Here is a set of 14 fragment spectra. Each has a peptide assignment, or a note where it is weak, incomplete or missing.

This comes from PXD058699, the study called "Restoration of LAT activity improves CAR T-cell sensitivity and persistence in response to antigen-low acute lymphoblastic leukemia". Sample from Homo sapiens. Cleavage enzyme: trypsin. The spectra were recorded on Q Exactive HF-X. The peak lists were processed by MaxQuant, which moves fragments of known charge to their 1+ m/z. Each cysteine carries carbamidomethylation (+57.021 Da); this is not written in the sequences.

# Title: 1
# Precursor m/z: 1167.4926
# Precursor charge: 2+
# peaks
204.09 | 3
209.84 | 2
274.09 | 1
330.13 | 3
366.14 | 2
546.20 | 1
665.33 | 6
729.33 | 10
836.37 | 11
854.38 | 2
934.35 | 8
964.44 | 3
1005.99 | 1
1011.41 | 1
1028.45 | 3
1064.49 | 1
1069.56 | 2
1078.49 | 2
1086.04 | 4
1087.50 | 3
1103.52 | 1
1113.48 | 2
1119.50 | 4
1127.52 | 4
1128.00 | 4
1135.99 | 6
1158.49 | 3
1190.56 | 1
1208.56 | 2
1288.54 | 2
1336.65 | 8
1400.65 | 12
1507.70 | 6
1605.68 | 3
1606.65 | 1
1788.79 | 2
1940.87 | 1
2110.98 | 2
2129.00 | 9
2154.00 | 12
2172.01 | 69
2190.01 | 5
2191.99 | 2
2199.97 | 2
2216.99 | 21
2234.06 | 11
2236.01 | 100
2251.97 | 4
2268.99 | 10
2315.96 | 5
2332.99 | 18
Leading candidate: R(+6)S(ph)SECLDGTLTPSDGQSM(ox)ER(+6) (leaning); alternatively R(+6)SS(ph)ECLDGTLTPSDGQSM(ox)ER(+6) (doubtful)
Fragment matches, assuming the first:
* 1400.65 = y13
* 836.37 = b7-H3PO4
* 729.33 = y6
* 934.35 = b7
* 1336.65 = y13-CH4SO
* 1507.70 = b14-H3PO4
* 665.33 = y6-CH4SO
* 1158.49 = precursor-H2O²⁺
* 1028.45 = y9
* 1605.68 = b14
* 330.13 = b2
* 964.44 = y9-CH4SO
* 1288.54 = b11-H2O
* 1788.79 = y16
* 546.20 = b4
* 1940.87 = y18-CH4SO
* 1011.41 = y9-NH3

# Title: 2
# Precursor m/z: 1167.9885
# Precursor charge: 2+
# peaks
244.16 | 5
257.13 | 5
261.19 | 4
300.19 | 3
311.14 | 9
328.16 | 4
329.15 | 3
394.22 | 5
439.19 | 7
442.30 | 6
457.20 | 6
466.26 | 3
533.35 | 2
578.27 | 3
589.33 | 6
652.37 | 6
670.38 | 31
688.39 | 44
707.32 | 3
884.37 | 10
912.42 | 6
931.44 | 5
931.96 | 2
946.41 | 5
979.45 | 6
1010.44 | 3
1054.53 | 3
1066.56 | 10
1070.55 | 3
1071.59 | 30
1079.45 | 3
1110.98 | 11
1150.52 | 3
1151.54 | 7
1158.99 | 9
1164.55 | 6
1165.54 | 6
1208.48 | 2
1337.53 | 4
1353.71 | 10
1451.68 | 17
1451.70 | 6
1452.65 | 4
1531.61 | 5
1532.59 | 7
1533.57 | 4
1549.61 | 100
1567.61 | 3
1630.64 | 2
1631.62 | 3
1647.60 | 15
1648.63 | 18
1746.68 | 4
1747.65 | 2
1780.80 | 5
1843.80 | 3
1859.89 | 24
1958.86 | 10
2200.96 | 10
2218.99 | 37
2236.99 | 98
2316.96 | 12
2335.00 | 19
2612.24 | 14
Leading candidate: EAQQK(+4)VPDEEENEES(ph)DNEK(+4) (confident)
Explained intensity: 37%
Bond coverage: 5 of 18
Fragment matches:
* 1549.61 = y13-H3PO4
* 688.39 = b6
* 670.38 = b6-H2O
* 1647.60 = y13
* 311.14 = b3-H2O
* 1158.99 = precursor-H2O²⁺
* 439.19 = b4-H2O
* 457.20 = b4
* 589.33 = b5
* 1780.80 = y15-H3PO4
* 394.22 = y3
* 1337.53 = y11-H3PO4
* 1746.68 = y14
* 328.16 = int(AQQ)
* 707.32 = y6-H3PO4
* 329.15 = b3
* 578.27 = y5-H3PO4
* 1843.80 = b16-H3PO4
* 1079.45 = y9-H3PO4
* 1208.48 = y10-H3PO4

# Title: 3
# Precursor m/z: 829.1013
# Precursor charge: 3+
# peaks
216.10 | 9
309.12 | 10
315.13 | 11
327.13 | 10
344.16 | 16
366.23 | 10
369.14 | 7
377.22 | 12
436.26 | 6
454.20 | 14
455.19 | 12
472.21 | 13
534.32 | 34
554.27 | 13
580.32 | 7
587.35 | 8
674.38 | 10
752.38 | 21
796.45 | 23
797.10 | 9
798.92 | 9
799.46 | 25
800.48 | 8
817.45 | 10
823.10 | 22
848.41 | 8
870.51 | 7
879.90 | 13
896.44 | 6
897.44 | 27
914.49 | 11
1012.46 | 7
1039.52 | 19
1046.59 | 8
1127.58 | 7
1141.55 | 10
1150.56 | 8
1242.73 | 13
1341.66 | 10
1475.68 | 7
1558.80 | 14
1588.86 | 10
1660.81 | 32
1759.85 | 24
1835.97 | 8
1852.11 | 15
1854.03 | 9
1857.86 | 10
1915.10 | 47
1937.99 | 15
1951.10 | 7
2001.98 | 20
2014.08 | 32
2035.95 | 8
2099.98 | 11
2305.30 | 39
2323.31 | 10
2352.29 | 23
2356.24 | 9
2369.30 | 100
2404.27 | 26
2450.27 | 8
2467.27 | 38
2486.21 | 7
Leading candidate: QSQQPM(ox)K(+4)PISPVK(+4)DPVS(ph)PASQK(+4) (fairly confident)
Explained intensity: 33%
Bond coverage: 8 of 21
Fragment matches:
* 534.32 = y5
* 2014.08 = y18
* 897.44 = y8
* 799.46 = y8-H3PO4
* 796.45 = precursor-H3PO4³⁺
* 823.10 = precursor-H2O³⁺
* 344.16 = b3
* 454.20 = b4-H2O
* 1242.73 = y12-H3PO4
* 472.21 = b4
* 455.19 = b4-NH3
* 377.22 = int(PM(ox)K(+4))
* 914.49 = y9-H3PO4
* 327.13 = b3-NH3
* 366.23 = y3
* 1588.86 = b14
* 674.38 = int(PM(ox)K(+4)PIS)
* 216.10 = b2
* 587.35 = int(PM(ox)K(+4)PI)
* 848.41 = b7
* 1012.46 = y9
* 1127.58 = b10-H2O

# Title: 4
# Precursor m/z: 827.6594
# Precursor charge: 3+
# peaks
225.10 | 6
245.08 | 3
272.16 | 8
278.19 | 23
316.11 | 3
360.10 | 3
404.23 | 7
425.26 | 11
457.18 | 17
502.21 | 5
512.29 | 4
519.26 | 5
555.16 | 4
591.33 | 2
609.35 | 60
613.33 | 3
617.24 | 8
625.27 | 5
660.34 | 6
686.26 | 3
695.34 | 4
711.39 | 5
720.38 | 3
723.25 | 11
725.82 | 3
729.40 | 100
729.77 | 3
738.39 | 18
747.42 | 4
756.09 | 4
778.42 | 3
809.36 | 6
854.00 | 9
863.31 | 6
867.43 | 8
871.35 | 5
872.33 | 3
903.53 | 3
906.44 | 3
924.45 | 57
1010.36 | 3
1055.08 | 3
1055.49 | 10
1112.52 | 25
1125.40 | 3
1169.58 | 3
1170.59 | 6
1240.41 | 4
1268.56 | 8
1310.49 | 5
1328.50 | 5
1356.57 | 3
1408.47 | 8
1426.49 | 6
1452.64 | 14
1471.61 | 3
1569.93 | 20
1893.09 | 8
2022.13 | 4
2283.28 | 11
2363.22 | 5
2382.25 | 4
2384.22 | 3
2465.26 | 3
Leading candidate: HSS(ph)YPAGTEDDEGMGEEPSPFR(+6) (fairly confident); alternatively HS(ph)SYPAGTEDDEGMGEEPSPFR(+6) (doubtful)
Explained intensity: 48%
Bond coverage: 14 of 21
Fragment matches, assuming the first:
* 609.35 = y5
* 924.45 = y8
* 1112.52 = y10
* 738.39 = y6
* 457.18 = b4-H3PO4
* 723.25 = b6
* 425.26 = y3
* 1055.49 = y9
* 867.43 = y7
* 1408.47 = b13-H2O
* 863.31 = b8-H2O
* 1426.49 = b13
* 225.10 = b2
* 1328.50 = b13-H3PO4
* 625.27 = b6-H3PO4
* 871.35 = y16-NH3²⁺
* 555.16 = b4
* 1240.41 = b11
* 512.29 = y4
* 1471.61 = y13
* 1125.40 = b10
* 1010.36 = b9
* 245.08 = int(ED)
* 720.38 = y6-H2O
* 360.10 = int(EDD)
* 906.44 = y8-H2O
* 316.11 = int(GEE)

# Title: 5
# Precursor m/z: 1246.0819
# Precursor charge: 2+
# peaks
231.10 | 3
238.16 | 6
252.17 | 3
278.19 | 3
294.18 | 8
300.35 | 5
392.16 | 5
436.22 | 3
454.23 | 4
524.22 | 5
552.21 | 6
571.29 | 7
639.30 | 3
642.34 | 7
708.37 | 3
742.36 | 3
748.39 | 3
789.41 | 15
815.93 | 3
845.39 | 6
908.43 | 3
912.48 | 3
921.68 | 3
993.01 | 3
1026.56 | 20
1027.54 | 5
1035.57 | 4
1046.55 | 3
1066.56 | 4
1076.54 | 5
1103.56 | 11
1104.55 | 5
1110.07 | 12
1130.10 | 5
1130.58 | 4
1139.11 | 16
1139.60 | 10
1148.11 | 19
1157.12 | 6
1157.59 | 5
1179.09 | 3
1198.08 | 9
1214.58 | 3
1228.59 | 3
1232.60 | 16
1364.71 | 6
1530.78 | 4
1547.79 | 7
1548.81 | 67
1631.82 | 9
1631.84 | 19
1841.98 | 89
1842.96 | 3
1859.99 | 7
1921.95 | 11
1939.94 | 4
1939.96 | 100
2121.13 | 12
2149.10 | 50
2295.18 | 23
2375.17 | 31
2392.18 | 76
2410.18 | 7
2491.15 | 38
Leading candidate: SSS(ph)PIPLT(ph)PSK(+4)EGSAVFAGFEGR(+6) (tentative); alternatively S(ph)SSPIPLT(ph)PSK(+4)EGSAVFAGFEGR(+6) (tentative)
Fragment matches, assuming the first:
* 1939.96 = y18
* 1841.98 = y18-H3PO4
* 1548.81 = y15
* 2491.15 = precursor
* 1026.56 = y20-H3PO4²⁺
* 1631.84 = y16-H3PO4
* 1232.60 = y12
* 789.41 = y7
* 1110.07 = y21-H3PO4²⁺
* 1103.56 = y11
* 1921.95 = y18-H2O
* 571.29 = y5
* 642.34 = y6
* 238.16 = y2
* 1364.71 = y13
* 845.39 = b8-H3PO4
* 552.21 = b5
* 392.16 = int(PLT(ph))
* 524.22 = a5
* 1066.56 = y20-H2O²⁺
* 1530.78 = y15-H2O
* 454.23 = b5-H3PO4
* 708.37 = int(PLT(ph)PSK(+4))
* 1214.58 = y12-H2O
* 1046.55 = y10

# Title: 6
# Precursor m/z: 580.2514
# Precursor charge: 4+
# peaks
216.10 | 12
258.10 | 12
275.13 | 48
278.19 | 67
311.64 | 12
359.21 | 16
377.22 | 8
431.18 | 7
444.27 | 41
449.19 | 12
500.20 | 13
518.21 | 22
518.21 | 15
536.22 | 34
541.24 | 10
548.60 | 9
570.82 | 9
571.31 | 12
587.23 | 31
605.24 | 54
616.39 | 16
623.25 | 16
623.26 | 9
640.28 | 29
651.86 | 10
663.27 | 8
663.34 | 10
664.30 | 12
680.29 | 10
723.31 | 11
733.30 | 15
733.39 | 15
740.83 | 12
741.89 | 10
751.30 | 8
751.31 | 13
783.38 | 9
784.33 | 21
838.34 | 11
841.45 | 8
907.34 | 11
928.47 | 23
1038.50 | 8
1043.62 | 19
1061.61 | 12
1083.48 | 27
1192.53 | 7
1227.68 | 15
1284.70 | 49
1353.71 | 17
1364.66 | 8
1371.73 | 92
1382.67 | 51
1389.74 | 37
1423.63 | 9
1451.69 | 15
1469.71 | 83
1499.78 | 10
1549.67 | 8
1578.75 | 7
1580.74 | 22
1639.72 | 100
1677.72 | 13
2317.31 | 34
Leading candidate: HHSSSSQSGSSIQR(+6)HS(ph)PS(ph)PR(+6) (leaning); alternatively HHSSSSQSGS(ph)SIQR(+6)HSPS(ph)PR(+6) (doubtful); alternatively HHSSSSQSGSS(ph)IQR(+6)HSPS(ph)PR(+6) (doubtful)
Fragment matches, assuming the first:
* 1469.71 = y13-H3PO4
* 278.19 = y2
* 605.24 = b6-H2O
* 1382.67 = y12-H3PO4
* 275.13 = b2
* 444.27 = y4-H3PO4
* 536.22 = b5
* 623.25 = b6
* 518.21 = b5-H2O
* 733.30 = b7-H2O
* 751.31 = b7
* 1677.72 = y14-H2O
* 216.10 = b4-H2O²⁺
* 449.19 = b4
* 740.83 = y12²⁺
* 838.34 = b8
* 1423.63 = y11
* 1038.50 = y8-H3PO4
* 1549.67 = y13-H2O
* 431.18 = b4-H2O

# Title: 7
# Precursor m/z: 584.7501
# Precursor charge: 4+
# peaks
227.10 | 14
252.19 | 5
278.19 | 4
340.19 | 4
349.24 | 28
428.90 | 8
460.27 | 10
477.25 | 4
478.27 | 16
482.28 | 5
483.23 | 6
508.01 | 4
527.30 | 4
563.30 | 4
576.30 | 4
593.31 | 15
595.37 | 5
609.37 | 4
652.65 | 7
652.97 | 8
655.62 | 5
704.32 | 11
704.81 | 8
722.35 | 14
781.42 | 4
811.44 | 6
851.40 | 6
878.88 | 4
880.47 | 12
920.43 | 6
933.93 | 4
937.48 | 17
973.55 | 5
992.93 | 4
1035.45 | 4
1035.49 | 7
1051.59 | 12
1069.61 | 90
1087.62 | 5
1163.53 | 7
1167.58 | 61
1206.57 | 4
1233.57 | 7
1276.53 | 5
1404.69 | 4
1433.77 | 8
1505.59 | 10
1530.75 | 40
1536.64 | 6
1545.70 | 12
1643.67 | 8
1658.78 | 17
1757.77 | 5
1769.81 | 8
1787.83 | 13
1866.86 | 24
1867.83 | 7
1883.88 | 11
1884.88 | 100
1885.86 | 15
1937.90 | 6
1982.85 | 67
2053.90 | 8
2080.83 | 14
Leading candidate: IAAPELHK(+4)GDS(ph)DS(ph)EEDEPTK(+4) (confident)
Explained intensity: 22%
Bond coverage: 6 of 19
Fragment matches:
* 1982.85 = y17-H3PO4
* 349.24 = y3
* 593.31 = y5
* 722.35 = y6
* 2080.83 = y17
* 460.27 = y4-H2O
* 2053.90 = y18-H3PO4
* 1643.67 = y14-H3PO4
* 851.40 = y7
* 252.19 = y2
* 878.88 = y15-H3PO4²⁺
* 609.37 = int(PELHK(+4))
* 1035.45 = y9-H3PO4
* 340.19 = int(PEL)

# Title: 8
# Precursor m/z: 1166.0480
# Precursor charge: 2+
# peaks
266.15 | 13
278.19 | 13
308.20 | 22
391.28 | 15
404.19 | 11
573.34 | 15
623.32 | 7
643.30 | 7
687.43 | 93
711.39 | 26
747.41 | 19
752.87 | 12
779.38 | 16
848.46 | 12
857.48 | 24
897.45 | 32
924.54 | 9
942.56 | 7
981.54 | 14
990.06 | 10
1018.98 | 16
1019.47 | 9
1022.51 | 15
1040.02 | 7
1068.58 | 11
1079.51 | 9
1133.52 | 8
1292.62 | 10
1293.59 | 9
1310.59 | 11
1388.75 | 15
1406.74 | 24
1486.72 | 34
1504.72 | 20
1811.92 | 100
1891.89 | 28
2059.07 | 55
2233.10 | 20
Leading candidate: SS(ph)PPAPPLPPGSGSPGT(ph)PQALPR(+6) (tentative); alternatively SS(ph)PPAPPLPPGSGS(ph)PGTPQALPR(+6) (doubtful); alternatively S(ph)SPPAPPLPPGSGSPGT(ph)PQALPR(+6) (doubtful); alternatively S(ph)SPPAPPLPPGSGS(ph)PGTPQALPR(+6) (doubtful)
Fragment matches, assuming the first:
* 1811.92 = y18
* 687.43 = y6
* 2059.07 = y21-H2O
* 1486.72 = y15-H2O
* 897.45 = y18-H2O²⁺
* 857.48 = y18-H3PO4²⁺
* 1406.74 = y15-H3PO4
* 308.20 = int(PPL)
* 1504.72 = y15
* 391.28 = y3
* 573.34 = y5-NH3
* 1022.51 = y9
* 266.15 = int(PPA)
* 278.19 = y2
* 752.87 = y15²⁺
* 1068.58 = y11-H3PO4
* 990.06 = y21-H3PO4²⁺
* 1292.62 = y13-H2O
* 1293.59 = y13-NH3
* 924.54 = y9-H3PO4

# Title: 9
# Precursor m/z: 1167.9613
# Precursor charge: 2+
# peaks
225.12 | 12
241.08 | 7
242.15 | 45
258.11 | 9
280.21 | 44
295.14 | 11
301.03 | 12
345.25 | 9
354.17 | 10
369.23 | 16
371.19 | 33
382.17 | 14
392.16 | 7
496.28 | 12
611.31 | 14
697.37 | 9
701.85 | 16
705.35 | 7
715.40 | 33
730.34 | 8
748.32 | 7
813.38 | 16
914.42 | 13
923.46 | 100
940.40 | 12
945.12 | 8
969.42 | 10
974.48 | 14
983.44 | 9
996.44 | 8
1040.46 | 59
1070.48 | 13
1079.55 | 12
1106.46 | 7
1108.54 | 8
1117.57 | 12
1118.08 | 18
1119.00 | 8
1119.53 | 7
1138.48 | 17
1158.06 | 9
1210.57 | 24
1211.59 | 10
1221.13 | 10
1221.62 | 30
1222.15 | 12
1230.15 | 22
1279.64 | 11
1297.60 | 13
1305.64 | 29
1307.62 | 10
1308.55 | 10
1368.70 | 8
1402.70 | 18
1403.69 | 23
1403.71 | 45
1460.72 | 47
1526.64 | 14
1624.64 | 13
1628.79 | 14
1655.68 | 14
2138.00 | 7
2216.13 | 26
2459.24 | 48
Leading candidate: LQELES(ph)CSGLGS(ph)TSDDTDVR(+6) (fairly confident)
Explained intensity: 28%
Bond coverage: 8 of 19
Fragment matches:
* 1040.46 = y10-H3PO4
* 242.15 = b2
* 280.21 = y2
* 371.19 = b3
* 1210.57 = y12-H3PO4
* 813.38 = y7
* 611.31 = y5
* 914.42 = y8
* 1297.60 = y13-H3PO4
* 1624.64 = y15-H3PO4
* 496.28 = y4
* 225.12 = b2-NH3
* 1308.55 = y12
* 354.17 = b3-NH3
* 983.44 = y9-H3PO4

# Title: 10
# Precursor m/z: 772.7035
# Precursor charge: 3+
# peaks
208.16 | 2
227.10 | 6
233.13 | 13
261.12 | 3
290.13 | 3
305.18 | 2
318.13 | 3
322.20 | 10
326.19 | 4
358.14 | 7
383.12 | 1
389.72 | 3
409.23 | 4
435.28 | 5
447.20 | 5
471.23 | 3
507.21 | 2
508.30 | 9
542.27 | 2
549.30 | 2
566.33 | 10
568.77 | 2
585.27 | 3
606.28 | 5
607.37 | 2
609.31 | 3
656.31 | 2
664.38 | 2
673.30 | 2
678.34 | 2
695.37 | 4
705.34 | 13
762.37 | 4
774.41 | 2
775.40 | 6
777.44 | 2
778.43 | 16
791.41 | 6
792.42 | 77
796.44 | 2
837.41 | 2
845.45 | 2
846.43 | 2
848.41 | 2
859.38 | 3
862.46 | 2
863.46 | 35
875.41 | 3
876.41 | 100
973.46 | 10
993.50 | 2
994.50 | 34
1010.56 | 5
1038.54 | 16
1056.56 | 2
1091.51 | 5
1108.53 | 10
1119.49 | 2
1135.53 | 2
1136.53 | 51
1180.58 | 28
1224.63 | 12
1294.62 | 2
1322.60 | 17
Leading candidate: R(+6)YT(ph)VVGNPYWMAPEMLNGK(+4) (confident)
Explained intensity: 93%
Bond coverage: 16 of 18
Fragment matches:
* 876.41 = b7
* 792.42 = y7
* 1136.53 = b9
* 863.46 = y8
* 994.50 = y9
* 1180.58 = y10
* 1322.60 = b10
* 1038.54 = b9-H3PO4
* 778.43 = b7-H3PO4
* 705.34 = b5
* 233.13 = int(PY-CO)
* 1224.63 = b10-H3PO4
* 973.46 = b8
* 1108.53 = a9
* 566.33 = y5
* 322.20 = y3
* 508.30 = b4-H3PO4
* 358.14 = int(PEM)
* 227.10 = int(PE)
* 775.40 = y7-NH3
* 606.28 = b4
* 447.20 = int(PYW)
* 435.28 = y4
* 762.37 = b6
* 409.23 = b3-H3PO4
* 695.37 = y6
* 326.19 = b2
* 859.38 = b7-NH3
* 261.12 = int(PY)
* 471.23 = int(PEML)
* 318.13 = int(WM)
* 585.27 = int(PEMLN)
* 290.13 = int(WM-CO)
* 389.72 = b7-H3PO4²⁺
* 846.43 = y8-NH3
* 305.18 = y3-NH3
* 607.37 = b5-H3PO4
* 848.41 = a7
* 774.41 = y7-H2O
* 664.38 = b6-H3PO4
* 568.77 = b9²⁺
* 507.21 = b3
* 678.34 = y6-NH3
* 208.16 = y2
* 845.45 = y8-H2O
* 1119.49 = b9-NH3
* 549.30 = y5-NH3

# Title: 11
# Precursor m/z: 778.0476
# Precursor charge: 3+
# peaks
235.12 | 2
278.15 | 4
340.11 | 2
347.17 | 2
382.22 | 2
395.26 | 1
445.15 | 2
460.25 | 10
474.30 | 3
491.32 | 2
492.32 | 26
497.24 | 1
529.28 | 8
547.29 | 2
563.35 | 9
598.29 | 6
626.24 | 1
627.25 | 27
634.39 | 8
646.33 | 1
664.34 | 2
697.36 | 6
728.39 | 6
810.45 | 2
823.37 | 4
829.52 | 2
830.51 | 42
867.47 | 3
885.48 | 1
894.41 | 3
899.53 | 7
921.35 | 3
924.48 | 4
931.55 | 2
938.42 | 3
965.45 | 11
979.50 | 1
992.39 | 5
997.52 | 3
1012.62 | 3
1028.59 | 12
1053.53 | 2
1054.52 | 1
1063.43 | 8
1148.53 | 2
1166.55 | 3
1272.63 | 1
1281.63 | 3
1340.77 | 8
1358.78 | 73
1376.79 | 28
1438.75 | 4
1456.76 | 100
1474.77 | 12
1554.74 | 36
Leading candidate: HPSAVTACNLDLENLVTDSNR(+6) (fairly confident)
Explained intensity: 7%
Bond coverage: 11 of 20
Fragment matches:
* 697.36 = y6
* 598.29 = y5
* 924.48 = y8
* 1281.63 = y11
* 938.42 = b9
* 1053.53 = y9
* 810.45 = y7
* 382.22 = y3
* 664.34 = b7
* 235.12 = b2
* 1148.53 = b11-H2O
* 497.24 = y4
* 646.33 = b7-H2O

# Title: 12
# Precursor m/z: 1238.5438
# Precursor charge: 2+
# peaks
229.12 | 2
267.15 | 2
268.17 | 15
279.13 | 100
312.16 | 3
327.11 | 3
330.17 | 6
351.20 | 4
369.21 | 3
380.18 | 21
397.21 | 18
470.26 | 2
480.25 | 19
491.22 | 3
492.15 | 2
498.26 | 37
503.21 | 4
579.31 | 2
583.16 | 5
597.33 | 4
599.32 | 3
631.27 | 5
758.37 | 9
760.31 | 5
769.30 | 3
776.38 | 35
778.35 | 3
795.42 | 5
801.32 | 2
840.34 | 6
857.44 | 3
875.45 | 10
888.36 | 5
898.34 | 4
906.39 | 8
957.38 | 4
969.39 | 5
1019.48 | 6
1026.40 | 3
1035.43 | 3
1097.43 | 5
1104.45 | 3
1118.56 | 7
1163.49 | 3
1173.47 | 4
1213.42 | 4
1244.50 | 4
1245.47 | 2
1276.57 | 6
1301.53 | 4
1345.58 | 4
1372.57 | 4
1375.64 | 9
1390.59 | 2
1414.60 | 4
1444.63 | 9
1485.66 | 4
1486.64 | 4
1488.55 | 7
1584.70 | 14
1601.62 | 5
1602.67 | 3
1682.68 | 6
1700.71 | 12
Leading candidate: ASS(ph)PCPEFEQFQIVPAVETPY (leaning); alternatively AS(ph)SPCPEFEQFQIVPAVETPY (doubtful)
Fragment matches, assuming the first:
* 279.13 = y2
* 498.26 = int(PAVET)
* 776.38 = y7
* 380.18 = y3
* 397.21 = int(PAVE)
* 268.17 = int(VPA)
* 1700.71 = b14
* 875.45 = y8
* 758.37 = y7-H2O
* 1488.55 = b12
* 1682.68 = b14-H2O
* 330.17 = int(VET)
* 631.27 = int(PEFEQ)
* 1601.62 = b13
* 583.16 = b5
* 1213.42 = b10
* 503.21 = int(PEFE)
* 491.22 = y4-H2O
* 857.44 = y8-H2O
* 312.16 = int(VET-H2O)
* 229.12 = int(VE)
* 1390.59 = b12-H3PO4

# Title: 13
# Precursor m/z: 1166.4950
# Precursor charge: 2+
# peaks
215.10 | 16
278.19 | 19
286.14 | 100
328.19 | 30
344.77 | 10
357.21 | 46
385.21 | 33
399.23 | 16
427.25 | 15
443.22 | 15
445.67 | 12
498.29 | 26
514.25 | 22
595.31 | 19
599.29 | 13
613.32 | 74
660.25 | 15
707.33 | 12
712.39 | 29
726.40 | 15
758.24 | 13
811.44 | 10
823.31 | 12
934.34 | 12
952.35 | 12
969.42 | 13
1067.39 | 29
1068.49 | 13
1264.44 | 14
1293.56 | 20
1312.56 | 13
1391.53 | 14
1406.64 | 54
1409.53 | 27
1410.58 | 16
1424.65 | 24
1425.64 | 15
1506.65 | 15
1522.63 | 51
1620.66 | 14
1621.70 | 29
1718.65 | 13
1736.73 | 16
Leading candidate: VADVLDVLNEVDEYSGS(ph)S(ph)EK(+4) (tentative); alternatively VADVLDVLNEVDEYS(ph)GSS(ph)EK(+4) (doubtful); alternatively VADVLDVLNEVDEYS(ph)GS(ph)SEK(+4) (doubtful)
Fragment matches, assuming the first:
* 286.14 = b3
* 613.32 = b6
* 1522.63 = y13-H3PO4
* 357.21 = a4
* 385.21 = b4
* 328.19 = int(DVL)
* 712.39 = b7
* 1067.39 = y9-H3PO4
* 1621.70 = y14-H3PO4
* 1409.53 = y12-H3PO4
* 498.29 = b5
* 595.31 = b6-H2O
* 399.23 = int(ADVL)
* 215.10 = int(DV)
* 1736.73 = y15-H3PO4
* 427.25 = int(VLDV)
* 443.22 = int(DVLD)
* 660.25 = y6-H3PO4
* 1264.44 = y10
* 758.24 = y6
* 823.31 = y7-H3PO4
* 952.35 = y8-H3PO4

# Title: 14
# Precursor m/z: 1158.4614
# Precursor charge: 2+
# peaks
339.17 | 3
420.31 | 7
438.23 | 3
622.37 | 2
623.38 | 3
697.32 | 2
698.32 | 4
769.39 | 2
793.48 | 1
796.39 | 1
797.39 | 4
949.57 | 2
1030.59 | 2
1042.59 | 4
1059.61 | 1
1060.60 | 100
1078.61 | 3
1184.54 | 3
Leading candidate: CSDVSELSSS(ph)PPGPYHQEPY (doubtful); alternatively CSDVSELSS(ph)SPPGPYHQEPY (doubtful); alternatively CSDVSELS(ph)SSPPGPYHQEPY (doubtful)
Fragment matches, assuming the first:
* 1184.54 = y10